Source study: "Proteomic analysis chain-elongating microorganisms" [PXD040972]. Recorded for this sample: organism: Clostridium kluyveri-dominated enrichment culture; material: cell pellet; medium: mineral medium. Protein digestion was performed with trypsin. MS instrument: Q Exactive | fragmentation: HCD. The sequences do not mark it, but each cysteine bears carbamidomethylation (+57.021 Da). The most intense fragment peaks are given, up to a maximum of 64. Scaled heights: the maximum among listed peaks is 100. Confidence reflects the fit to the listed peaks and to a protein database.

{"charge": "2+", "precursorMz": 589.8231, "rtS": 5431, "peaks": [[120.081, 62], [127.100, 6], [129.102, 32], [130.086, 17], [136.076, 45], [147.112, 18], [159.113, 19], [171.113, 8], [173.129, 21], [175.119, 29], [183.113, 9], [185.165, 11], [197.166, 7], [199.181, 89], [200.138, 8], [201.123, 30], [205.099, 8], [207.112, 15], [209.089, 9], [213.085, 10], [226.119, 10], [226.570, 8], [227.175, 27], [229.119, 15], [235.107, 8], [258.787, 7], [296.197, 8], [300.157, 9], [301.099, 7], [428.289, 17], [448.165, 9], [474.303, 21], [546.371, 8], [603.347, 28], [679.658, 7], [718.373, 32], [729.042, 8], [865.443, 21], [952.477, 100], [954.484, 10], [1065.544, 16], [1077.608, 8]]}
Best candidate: LLSFDESVLR, probability 99%
Modifications: none
Explained intensity: 60%
Precursor neutral mass: 1177.632 Da
Residues the ladder does not order: S7-L9
Peak assignments: {"175.12": "y1", "474.30": "y4", "603.35": "y5", "718.37": "y6", "865.44": "y7", "952.48": "y8", "227.18": "b2", "296.20": "b3-H2O", "199.18": "a2", "173.13": "internal LS-CO", "183.11": "internal LS-H2O", "201.12": "internal LS", "207.11": "internal SF-CO", "235.11": "internal SF", "120.08": "imm. F"}